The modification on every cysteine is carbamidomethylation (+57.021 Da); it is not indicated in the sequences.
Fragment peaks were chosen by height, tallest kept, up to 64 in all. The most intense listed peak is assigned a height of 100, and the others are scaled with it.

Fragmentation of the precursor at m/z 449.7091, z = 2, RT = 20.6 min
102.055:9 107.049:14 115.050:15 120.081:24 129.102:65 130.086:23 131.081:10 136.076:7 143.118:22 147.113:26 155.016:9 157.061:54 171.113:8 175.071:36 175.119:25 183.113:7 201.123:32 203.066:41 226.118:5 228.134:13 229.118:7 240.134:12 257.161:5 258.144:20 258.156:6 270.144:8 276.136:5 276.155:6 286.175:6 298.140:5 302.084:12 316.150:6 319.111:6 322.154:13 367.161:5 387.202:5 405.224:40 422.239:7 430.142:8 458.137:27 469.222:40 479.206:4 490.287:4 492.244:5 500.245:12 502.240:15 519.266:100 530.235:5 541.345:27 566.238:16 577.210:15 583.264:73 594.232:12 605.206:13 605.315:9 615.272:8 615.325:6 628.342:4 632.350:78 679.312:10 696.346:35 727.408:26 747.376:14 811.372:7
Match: SDLNFM[Oxidation]R [firm]
Mods: oxidation on M6; Monoisotopic mass: 897.4015 Da; Bonds covered: 6 of 6; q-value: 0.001; Protein match: Nebulin-related-anchoring protein (NRAP, Q86VF7); Protein positions: 1171-1177; Organism: Homo sapiens; Measured neutral mass: 897.404 Da; Order taken from the database: none
Peak labels:
- Imm-F, 120.081
- a2, 175.071
- y1, 175.119
- b2, 203.066
- y2-CH4SO, 258.156
- b3-H2O, 298.140
- b3, 316.150
- y2, 322.154
- y3-CH4SO, 405.224
- y3, 469.222
- y4-CH4SO, 519.266
- y4-NH3, 566.238
- y4, 583.264
- y5-CH4SO, 632.350
- y5, 696.346
- y6-CH4SO, 747.376
- y6, 811.372

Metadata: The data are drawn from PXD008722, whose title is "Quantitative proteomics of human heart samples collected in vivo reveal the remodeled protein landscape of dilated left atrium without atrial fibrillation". Material from Homo sapiens was analysed. Sample conditions: material: right atrium biopsy; clinical group: mitral valve regurgitation; fraction: 9. Digested with trypsin. MS instrument: Q Exactive | fragmentation: HCD.